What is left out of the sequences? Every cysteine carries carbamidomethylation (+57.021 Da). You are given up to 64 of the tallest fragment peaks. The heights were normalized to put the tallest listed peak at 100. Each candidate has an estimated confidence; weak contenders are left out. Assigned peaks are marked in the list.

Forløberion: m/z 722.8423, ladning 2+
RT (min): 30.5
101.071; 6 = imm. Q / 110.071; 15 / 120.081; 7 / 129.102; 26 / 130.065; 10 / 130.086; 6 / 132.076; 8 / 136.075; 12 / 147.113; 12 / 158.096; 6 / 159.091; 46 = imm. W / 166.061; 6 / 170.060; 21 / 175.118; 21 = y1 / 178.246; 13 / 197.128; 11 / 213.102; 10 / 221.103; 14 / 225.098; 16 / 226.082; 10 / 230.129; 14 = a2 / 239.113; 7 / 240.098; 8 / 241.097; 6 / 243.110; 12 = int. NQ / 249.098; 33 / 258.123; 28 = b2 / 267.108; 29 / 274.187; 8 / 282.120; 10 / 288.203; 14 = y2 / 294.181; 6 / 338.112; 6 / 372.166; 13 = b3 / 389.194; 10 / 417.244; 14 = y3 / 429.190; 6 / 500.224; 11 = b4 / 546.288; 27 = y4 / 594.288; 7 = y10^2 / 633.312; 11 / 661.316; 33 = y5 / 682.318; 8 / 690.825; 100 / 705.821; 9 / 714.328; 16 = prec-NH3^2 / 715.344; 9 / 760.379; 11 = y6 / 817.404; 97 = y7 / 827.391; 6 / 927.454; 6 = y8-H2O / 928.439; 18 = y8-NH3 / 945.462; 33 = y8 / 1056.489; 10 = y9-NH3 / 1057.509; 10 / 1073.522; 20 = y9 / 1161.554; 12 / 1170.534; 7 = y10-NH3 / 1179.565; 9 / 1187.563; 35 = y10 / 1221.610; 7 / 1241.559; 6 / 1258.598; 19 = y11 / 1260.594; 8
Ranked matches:
1) WANQQGVDEEIR (high, 99%)
PTMs: none
Molecular formula: C61H93N19O22
Calculated monoisotopic mass: 1443.6743 Da
Precursor error: -2.9 ppm
Intensity explained: 50%
Backbone bonds with an ion: 11 of 11
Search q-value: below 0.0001
Observed mass: 1443.670 Da
Residues whose order the peaks leave open: none

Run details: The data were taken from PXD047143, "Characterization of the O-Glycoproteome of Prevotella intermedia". Sample source (organism): Prevotella intermedia ATCC 25611 = DSM 20706. Sample conditions: strain: ATCC 25611. Enzyme used for proteolysis: trypsin. Acquisition was done on Orbitrap Fusion Lumos.